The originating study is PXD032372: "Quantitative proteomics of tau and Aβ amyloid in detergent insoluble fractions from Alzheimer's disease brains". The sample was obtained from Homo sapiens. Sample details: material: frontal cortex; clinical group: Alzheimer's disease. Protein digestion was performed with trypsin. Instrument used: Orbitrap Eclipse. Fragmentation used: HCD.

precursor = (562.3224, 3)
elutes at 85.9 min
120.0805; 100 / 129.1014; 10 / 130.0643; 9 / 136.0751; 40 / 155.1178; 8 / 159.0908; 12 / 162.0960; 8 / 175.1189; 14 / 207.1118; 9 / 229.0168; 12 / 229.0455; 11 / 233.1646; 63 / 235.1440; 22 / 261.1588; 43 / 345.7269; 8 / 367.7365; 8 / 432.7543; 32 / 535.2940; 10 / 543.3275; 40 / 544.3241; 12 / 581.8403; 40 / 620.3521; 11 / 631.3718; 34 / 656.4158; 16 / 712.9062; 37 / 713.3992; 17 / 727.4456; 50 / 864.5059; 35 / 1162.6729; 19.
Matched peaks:
* 120.08 = imm F
* 233.16 = a2
* 727.45 = y7
* 261.16 = b2
* 543.33 = y5
* 581.84 = y12++
* 136.08 = imm Y
* 712.91 = y14++
* 864.51 = y8
* 631.37 = y13++
* 432.75 = y8++
* 1162.67 = y12
* 656.42 = y6
* 175.12 = y1
* 544.32 = y11-H2O++
* 620.35 = b12++
Leading candidate: FLYVGGALHALPTGLR - firm
Elemental formula: C80H125N21O19; Theoretical neutral mass: 1683.9461 Da; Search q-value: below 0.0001; From protein: Protoporphyrinogen oxidase (PPOX, P50336); Protein's organism: Homo sapiens